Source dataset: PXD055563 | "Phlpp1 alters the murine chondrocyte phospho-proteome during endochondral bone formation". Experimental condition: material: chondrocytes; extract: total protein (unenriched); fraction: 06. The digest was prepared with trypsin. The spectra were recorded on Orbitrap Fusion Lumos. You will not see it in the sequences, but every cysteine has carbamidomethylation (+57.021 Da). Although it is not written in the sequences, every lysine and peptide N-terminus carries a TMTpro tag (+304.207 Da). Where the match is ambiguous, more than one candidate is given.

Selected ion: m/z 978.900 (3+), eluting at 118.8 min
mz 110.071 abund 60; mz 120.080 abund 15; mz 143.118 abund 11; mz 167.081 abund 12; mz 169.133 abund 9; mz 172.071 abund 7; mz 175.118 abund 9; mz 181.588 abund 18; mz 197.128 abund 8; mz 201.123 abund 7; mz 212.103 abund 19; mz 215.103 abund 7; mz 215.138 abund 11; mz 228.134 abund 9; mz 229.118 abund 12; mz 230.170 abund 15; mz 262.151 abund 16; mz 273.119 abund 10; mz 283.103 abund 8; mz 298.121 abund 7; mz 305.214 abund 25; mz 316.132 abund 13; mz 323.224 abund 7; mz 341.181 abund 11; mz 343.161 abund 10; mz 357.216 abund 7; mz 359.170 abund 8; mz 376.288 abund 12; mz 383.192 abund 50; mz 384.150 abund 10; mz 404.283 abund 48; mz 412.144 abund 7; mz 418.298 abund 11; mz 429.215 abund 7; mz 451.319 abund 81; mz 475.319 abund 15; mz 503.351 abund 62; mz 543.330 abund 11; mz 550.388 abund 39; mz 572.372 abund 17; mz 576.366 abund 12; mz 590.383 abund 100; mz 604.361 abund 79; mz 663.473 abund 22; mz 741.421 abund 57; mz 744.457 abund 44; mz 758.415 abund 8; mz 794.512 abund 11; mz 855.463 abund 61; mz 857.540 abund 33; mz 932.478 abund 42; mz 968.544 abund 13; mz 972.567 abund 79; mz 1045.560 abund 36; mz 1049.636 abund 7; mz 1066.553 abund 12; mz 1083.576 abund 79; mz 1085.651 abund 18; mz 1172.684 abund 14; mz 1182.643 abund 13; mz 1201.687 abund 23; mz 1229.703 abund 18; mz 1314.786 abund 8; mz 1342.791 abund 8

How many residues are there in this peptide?
Residue count: 23.

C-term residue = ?
Lysine (K)

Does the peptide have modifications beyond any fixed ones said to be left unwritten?
Modifications to report: none.

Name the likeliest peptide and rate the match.
VVSPGIDLSGLTLQSNAPSMLVK - confident, 99%

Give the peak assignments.
197.128 LT-H2O internal, 201.123 LS internal, 215.138 LT internal, 229.118 ID internal, 273.119 SNA internal, 298.121 PSM-H2O internal, 305.214 intact tag, 316.132 PSM internal, 341.181 VSPG internal, 376.288 a1+, 383.192 PGID internal, 404.283 b1+, 429.215 PSML internal, 451.319 y1+, 503.351 b2+, 550.388 y2+, 572.372 b3-H2O+, 590.383 b3+, 663.473 y3+, 744.457 b5+, 794.512 y4+, 857.540 b6+, 972.567 b7+, 1049.636 y7+, 1085.651 b8+, 1172.684 b9+, 1229.703 b10+, 1314.786 a11+, 1342.791 b11+

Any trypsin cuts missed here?
No, none.